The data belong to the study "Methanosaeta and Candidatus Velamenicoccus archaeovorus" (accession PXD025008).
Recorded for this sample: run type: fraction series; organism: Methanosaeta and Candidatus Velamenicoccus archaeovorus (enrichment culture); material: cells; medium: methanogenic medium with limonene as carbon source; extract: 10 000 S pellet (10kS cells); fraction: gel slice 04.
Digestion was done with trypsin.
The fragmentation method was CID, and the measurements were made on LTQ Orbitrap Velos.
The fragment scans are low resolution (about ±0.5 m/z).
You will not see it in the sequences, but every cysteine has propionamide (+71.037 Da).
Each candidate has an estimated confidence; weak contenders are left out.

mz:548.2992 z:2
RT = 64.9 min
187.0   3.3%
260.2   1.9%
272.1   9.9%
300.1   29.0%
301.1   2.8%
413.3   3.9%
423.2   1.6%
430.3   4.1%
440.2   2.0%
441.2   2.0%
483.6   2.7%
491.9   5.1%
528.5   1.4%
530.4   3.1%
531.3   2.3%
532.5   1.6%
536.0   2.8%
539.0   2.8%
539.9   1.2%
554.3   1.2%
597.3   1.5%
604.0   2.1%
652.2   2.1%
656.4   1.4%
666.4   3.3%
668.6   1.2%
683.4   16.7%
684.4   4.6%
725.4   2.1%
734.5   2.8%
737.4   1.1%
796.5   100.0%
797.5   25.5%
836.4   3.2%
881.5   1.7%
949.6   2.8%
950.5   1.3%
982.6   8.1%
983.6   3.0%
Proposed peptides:
  IWLEMYIK | near certain
Formula: C54H82N10O12S; Theoretical neutral mass: 1094.5834 Da; Precursor mass error: +0.4 ppm; Share of listed intensity explained: 80%; Cleavages seen: 5 of 7; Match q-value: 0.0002; Order not fixed by the main ion series: E4-Y6
Ion assignments: 272.1 a2, 300.1 b2, 413.3 b3, 491.9 y7^2+, 666.4 y5-NH3, 683.4 y5, 684.4 y5 iso1, 796.5 y6, 797.5 y6 iso1, 836.4 b6, 949.6 b7, 950.5 b7 iso1, 982.6 y7, 983.6 y7 iso1